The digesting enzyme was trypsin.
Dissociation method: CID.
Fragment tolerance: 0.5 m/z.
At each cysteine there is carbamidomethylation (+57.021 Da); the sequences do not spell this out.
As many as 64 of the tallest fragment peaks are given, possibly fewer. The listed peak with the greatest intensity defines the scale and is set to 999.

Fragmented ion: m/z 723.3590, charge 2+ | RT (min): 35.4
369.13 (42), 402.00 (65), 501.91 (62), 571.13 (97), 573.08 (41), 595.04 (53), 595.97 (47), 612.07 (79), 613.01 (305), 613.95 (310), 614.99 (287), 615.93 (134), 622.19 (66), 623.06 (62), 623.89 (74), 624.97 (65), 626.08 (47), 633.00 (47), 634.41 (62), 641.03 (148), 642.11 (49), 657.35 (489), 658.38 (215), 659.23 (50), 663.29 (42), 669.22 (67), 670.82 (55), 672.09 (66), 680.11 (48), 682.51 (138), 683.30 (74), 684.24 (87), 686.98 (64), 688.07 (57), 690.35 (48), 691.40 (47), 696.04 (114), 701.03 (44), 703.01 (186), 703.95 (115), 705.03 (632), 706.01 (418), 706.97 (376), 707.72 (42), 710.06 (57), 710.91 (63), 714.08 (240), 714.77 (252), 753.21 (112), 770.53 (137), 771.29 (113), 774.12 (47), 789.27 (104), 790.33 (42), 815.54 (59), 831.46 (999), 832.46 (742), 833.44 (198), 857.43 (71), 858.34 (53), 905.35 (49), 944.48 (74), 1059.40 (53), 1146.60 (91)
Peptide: EAVSDSSLPEGGVAK - 99%
Calculated monoisotopic mass: 1444.7046 Da | Precursor error: -0.8 ppm | Share of listed intensity explained: 15% | Backbone bonds with an ion: 6 of 14 | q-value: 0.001 | Measured neutral mass: 1444.703 Da | Residues whose order the peaks leave open: E1-V3, P9-K15
Labelled peaks: b4-H2O at 369.13; b6-H2O at 571.13; y7 at 657.35; y7 isotope at 658.38; y8 at 770.53; b8 at 789.27; b8 isotope at 790.33; y9 at 857.43; y10 at 944.48; y11 at 1059.40; y12 at 1146.60